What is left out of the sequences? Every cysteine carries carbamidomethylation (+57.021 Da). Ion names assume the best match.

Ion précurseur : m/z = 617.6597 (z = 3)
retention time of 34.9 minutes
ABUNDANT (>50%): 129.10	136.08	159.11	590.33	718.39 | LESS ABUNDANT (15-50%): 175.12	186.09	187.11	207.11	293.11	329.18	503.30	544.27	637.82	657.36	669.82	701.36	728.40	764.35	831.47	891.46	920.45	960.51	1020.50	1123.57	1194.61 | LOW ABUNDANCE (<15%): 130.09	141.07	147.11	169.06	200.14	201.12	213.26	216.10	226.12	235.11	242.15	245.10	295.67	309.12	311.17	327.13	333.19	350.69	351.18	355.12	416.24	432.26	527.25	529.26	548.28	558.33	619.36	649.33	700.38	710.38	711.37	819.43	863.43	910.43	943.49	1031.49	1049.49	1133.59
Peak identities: 175.12 y1 +R, 432.26 y3 +KE, 503.30 y4 +A, 590.33 y5 +S, 295.67 y5++, 718.39 y6 +Q, 831.47 y7 +L, 416.24 y7++, 960.51 y8 +E, 1123.57 y9 +Y, 1194.61 y10 +A, 200.14 b2 +KA, 329.18 b3 +E, 544.27 b5 +SQ, 657.36 b6 +L, 728.40 b7 +A, 891.46 b8 +Y, 1020.50 b9 +E, 1133.59 b10 +L, 701.36 y6-NH3, 350.69 y6-H2O++, 351.18 y6-NH3++, 943.49 y8-NH3, 311.17 b3-H2O, 527.25 b5-NH3, 710.38 b7-H2O, 711.37 b7-NH3, 207.11 internal AY-CO, 216.10 internal SQ, 235.11 internal AY, 242.15 internal QL, 293.11 internal YE, 136.08 Y immonium
First choice: KAESQLAYELQSAKER
Confidence: 0.99
PTMs: none; Elemental formula: C79H131N23O28; Calculated mass: 1849.9534 Da; Matched intensity: 61%; Backbone bonds with an ion: 12 of 15; From protein: Band 7 domain-containing protein (DPMN_008457, A0A9D4RZP2); Protein positions: 234-249; Organism: Dreissena polymorpha; Observed mass: 1849.957 Da; Residues the ladder does not order: K1-A2, S4-Q5, K14-E15

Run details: This one is from Dreissena polymorpha. The digestion used trypsin. Analysis was carried out on Q Exactive HF.